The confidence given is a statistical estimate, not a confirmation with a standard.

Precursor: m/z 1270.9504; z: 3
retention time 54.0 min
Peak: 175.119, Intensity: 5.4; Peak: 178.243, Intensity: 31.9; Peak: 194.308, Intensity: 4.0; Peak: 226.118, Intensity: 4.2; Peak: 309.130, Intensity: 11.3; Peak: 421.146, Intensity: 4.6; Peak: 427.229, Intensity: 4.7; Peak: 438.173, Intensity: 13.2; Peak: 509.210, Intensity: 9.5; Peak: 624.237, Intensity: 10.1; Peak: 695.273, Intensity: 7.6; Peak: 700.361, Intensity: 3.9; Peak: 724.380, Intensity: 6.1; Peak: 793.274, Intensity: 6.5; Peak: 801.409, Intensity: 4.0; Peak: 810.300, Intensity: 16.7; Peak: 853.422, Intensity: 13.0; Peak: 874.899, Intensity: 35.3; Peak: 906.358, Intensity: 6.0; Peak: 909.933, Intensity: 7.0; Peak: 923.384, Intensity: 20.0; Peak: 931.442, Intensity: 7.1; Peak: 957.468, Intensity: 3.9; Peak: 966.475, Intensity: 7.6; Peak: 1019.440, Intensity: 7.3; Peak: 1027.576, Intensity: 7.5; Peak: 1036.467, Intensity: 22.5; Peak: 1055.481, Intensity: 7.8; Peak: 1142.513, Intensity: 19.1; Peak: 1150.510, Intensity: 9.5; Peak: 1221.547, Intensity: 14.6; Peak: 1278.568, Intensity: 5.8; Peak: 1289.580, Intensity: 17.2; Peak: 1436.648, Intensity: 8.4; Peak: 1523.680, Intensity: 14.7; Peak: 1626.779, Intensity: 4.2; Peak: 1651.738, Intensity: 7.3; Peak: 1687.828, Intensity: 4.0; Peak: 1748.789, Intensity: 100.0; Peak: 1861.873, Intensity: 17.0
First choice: (+43.01)-QHEADADLINAGKETVTILPGASFFSSDESFAMIR
Confidence: 90%
Modifications: carbamylation on the N-terminus
Monoisotopic mass: 3809.8207 Da
Explained intensity: 87%
Cleavages seen: 22 of 34
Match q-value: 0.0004
Source protein: Succinyl-CoA:3-ketoacid coenzyme A transferase 1, mitochondrial (OXCT1, P55809)
Location: 356-390
Species: Homo sapiens
Stretches of unproven order: Q1-H2, K13-I18, G21-A22, S27-D28, S30-I34
Annotation: 175.12 y1, 724.38 y6, 853.42 y7, 1055.48 y9, 1142.51 y10, 1289.58 y11, 1436.65 y12, 1523.68 y13, 1651.74 y15, 1748.79 y16, 874.90 y16++, 1861.87 y17, 931.44 y17++, 309.13 b2, 438.17 b3, 509.21 b4, 624.24 b5, 695.27 b6, 810.30 b7, 923.38 b8, 1036.47 b9, 1150.51 b10, 1221.55 b11, 1278.57 b12, 421.15 b3-NH3, 793.27 b7-NH3, 906.36 b8-NH3, 1019.44 b9-NH3, 909.93 b17-H2O++, 966.48 b18-H2O++, 226.12 int(PGA)

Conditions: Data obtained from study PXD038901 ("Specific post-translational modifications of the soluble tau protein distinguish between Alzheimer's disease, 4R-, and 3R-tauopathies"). The sample originates from Homo sapiens. Experimental condition: material: post mortem brain cortex. Protein digestion was performed with trypsin. Instrument: Orbitrap Fusion Lumos (fragmentation by HCD).